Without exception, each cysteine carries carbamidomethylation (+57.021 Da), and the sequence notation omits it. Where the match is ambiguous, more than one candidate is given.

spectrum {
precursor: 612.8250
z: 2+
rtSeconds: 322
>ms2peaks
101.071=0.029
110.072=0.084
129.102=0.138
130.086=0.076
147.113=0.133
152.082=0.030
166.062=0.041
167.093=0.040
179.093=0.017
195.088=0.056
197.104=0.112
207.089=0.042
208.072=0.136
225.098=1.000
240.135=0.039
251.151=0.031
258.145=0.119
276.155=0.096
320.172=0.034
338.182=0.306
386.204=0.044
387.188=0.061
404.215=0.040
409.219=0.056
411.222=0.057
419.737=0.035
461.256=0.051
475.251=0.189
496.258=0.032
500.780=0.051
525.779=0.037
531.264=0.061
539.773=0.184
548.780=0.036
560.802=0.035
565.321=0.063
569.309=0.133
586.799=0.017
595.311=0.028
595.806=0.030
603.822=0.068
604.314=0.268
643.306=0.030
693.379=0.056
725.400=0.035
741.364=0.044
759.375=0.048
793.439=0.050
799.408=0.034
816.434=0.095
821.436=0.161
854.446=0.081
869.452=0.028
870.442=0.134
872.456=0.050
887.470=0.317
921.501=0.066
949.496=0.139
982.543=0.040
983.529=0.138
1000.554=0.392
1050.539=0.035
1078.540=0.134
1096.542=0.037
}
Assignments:
- y1, 147.11
- y2, 276.16
- y3, 404.22
- y6, 816.43
- y7, 887.47
- y8, 1000.55
- y8 2+, 500.78
- y9 2+, 569.31
- b2, 225.10
- b3, 338.18
- b4, 409.22
- b5, 565.32
- b6, 693.38
- b7, 821.44
- b7 2+, 411.22
- b8, 949.50
- b8 2+, 475.25
- b9, 1078.54
- b9 2+, 539.77
- y1-H2O, 129.10
- y1-NH3, 130.09
- y2-H2O, 258.15
- y3-H2O, 386.20
- y3-NH3, 387.19
- y5-NH3, 643.31
- y6-NH3, 799.41
- y7-H2O, 869.45
- y7-NH3, 870.44
- y8-H2O, 982.54
- y8-NH3, 983.53
- y9-NH3 2+, 560.80
- b2-H2O, 207.09
- b3-H2O, 320.17
- b9-NH3 2+, 531.26
- a2, 197.10
- a7, 793.44
- a8, 921.50
- a9, 1050.54
- p-H2O 2+, 603.82
- p-NH3 2+, 604.31
- int HL, 251.15
- imm Q, 101.07
- imm H, 110.07
Best match: SHLARQQQEK - 99%
PTMs: none
Elemental formula: C50H85N19O17
Calculated monoisotopic mass: 1223.6371 Da

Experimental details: Derived from Homo sapiens. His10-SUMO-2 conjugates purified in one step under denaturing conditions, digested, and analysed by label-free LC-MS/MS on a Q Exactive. Conditions of this sample: strain: U2OS; treatment: hydroxyurea; time: 24 h; extract: His10-SUMO-2 conjugate purification (denaturing). Digested with trypsin. The method of fragmentation was HCD.